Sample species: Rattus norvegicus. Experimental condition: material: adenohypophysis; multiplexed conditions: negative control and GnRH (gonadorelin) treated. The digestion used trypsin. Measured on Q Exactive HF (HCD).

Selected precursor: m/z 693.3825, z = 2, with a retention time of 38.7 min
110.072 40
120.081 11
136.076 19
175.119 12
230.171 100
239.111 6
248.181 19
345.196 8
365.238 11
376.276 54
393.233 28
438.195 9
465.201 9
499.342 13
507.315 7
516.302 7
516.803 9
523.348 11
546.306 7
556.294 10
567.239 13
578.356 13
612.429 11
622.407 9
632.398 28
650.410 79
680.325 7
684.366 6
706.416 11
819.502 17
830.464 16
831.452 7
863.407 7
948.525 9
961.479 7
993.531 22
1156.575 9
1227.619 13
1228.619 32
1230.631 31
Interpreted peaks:
120.08 → imm(F)
136.08 → imm(Y)
230.17 → tag ion
365.24 → a1
376.28 → y1
393.23 → b1
523.35 → y2
556.29 → b2
684.37 → prec-H2O 2+
830.46 → y5
863.41 → b5
993.53 → y6
Candidate: (+229.16)-YYGSYFK(+229.16) (prob. 99%)
PTMs: a TMT 6/10/11-plex tag on the N-terminus and a TMT 6/10/11-plex tag on K7; Molecular formula: C63[13C]8H98N10[15N]2O16; Calculated mass: 1384.7433 Da; Matched intensity: 40%; Neutral mass: 1384.750 Da; Residues the ladder does not order: G3-Y5